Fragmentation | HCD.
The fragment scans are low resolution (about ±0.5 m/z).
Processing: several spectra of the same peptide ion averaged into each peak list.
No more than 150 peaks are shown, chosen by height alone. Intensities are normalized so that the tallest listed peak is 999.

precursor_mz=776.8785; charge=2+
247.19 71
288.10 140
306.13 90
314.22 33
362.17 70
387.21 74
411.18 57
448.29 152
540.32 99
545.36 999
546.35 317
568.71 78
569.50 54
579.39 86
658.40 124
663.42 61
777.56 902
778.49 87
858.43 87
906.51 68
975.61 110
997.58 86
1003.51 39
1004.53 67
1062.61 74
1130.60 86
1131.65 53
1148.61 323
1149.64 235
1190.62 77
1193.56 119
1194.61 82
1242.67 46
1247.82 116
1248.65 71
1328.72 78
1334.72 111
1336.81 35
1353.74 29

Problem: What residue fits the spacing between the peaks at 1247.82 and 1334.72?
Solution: The distance between the peaks is 86.90, which fits the residue mass of serine (S), 87.03.

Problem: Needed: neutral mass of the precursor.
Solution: Take the m/z, subtract 1.00728, multiply what remains by 2, and you get 1551.742 Da.

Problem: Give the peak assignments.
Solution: 288.10 (b(3)-18) | 306.13 (b(3)) | 387.21 (b(4)-18) | 448.29 (y(4)) | 545.36 (y(5)) | 546.35 (y(5) M+1) | 579.39 (b(6)) | 658.40 (y(6)) | 1130.60 (y(11)-18) | 1148.61 (y(11)) | 1149.64 (y(11) M+1) | 1242.67 (b(13)-17) | 1247.82 (y(12)) | 1248.65 (y(12) M+1) | 1334.72 (y(13))

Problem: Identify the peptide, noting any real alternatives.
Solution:
1. M(ox)ASVSSGMQLPPGFK	secure